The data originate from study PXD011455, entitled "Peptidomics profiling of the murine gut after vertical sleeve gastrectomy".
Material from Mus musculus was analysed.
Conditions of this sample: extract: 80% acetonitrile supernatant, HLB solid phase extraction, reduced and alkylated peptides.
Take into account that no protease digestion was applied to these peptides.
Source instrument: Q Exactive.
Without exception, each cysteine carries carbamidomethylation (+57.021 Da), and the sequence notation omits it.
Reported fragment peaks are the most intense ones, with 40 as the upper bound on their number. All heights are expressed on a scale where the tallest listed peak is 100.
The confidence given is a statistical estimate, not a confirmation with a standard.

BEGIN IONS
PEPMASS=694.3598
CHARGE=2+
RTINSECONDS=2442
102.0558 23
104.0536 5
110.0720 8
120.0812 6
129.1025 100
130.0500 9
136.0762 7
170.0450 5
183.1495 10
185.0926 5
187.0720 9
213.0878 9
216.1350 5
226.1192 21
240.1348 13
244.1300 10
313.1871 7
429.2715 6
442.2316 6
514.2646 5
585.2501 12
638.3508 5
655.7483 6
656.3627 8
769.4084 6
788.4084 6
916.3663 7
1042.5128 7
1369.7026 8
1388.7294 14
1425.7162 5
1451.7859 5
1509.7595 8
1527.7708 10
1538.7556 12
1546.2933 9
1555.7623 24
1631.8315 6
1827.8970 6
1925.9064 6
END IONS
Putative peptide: PSKETIEQEKQA (0.90)
Theoretical neutral mass: 1386.6991 Da; Matched intensity: 14%; Backbone bonds with an ion: 5 of 11; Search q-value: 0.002; Protein's organism: Mus musculus; Measured neutral mass: 1386.705 Da; Residues whose order the peaks leave open: P1-S2, T5-I6, E7-E9, K10-A12
Peak labels: b2+ = 185.0926 | b3+ = 313.1871 | b4+ = 442.2316 | b6+ = 656.3627 | b9+ = 1042.5128 | b6-H2O+ = 638.3508 | imm E = 102.0558